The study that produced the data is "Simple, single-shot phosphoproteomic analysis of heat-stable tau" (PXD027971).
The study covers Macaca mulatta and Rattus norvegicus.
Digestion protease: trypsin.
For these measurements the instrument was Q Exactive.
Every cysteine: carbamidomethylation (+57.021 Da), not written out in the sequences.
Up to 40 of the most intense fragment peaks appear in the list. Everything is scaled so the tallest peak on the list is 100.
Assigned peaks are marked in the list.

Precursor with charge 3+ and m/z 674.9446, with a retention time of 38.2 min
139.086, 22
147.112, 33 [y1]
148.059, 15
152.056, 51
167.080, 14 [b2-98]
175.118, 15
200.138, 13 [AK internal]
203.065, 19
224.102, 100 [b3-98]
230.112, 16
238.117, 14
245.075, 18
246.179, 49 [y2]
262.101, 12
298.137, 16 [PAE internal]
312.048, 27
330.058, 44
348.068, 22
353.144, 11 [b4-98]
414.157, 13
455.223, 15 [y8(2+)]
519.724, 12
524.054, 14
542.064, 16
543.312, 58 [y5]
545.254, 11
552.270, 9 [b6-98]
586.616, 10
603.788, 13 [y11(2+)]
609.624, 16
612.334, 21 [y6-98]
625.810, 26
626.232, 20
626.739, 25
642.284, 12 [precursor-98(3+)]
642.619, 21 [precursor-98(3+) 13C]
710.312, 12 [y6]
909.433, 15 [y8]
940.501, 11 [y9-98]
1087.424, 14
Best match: S(ph)PGEAKS(ph)PAEAKS(ph)PAEVK
Confidence: very likely, 95%
Competing matches: none
PTMs: phosphorylation on S1, phosphorylation on S7 and phosphorylation on S13
Formula: C76H130N21O37P3
Share of listed intensity explained: 48%
Bonds covered: 6 of 17
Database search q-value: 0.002
Source protein: Neurofilament heavy polypeptide (Nefh, P16884)
Measured neutral mass: 2021.812 Da
Order not shown by the fragments: S1-S7, P8-E10, A11-K12, P14-E16